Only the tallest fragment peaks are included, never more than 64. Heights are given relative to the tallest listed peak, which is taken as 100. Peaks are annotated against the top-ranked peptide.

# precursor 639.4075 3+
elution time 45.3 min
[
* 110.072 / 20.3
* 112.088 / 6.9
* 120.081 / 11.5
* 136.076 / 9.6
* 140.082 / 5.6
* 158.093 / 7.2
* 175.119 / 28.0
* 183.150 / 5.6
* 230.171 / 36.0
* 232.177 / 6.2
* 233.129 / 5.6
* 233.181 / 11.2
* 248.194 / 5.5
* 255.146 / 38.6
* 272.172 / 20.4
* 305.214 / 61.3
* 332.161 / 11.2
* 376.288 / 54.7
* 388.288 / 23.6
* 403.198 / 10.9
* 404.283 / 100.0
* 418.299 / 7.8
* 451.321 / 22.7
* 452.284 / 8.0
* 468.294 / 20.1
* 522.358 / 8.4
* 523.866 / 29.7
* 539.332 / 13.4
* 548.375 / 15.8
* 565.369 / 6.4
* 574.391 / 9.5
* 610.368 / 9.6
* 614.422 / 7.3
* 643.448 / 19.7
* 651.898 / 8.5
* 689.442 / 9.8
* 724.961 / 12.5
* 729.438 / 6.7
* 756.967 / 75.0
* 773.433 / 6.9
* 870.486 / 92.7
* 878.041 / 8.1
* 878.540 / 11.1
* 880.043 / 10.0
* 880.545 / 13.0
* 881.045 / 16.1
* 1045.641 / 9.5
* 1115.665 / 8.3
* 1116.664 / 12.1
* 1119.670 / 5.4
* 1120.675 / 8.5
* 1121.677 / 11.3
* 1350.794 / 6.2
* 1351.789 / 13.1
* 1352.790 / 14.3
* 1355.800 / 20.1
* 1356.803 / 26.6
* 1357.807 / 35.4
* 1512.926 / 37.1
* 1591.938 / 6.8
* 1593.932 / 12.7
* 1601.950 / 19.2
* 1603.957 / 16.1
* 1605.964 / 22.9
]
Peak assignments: 175.119 (y1), 272.172 (y2), 468.294 (y4), 539.332 (y5), 610.368 (y6), 773.433 (y7), 870.486 (y8), 651.898 (y9^2), 1512.926 (y11), 756.967 (y11^2), 404.283 (b1), 614.422 (b3), 523.866 (b4^2), 689.442 (b7^2), 724.961 (b8^2), 158.093 (y1-NH3), 255.146 (y2-NH3), 376.288 (a1), 332.161 (PYA internal), 403.198 (PYAA internal), 643.448 (PLK(+304.21) internal), 112.088 (imm(R-NH3)), 136.076 (imm(Y)), 305.214 (whole tag)
Best candidate: (+304.21)-VPLK(+304.21)PYAAPVPR
Conf.: confident, 99%
PTMs: a TMTpro tag on the N-terminus and a TMTpro tag on K4
Elemental formula: C79[13C]14H152N18[15N]4O20
Theoretical neutral mass: 1915.1904 Da
Precursor mass error: +5.3 ppm
Share of listed intensity explained: 57%
Cleavages seen: 9 of 11
Species: Mus musculus
Neutral mass: 1915.201 Da
Order taken from the database: P2-L3, P9-V10

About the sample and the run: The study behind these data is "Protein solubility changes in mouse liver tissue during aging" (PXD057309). The origin of the sample is Mus musculus. The sample: run type: fraction series; material: liver; fraction: 15. Proteins were subjected to digestion with trypsin. Mass spectrometer Orbitrap Exploris 480, fragmentation HCD.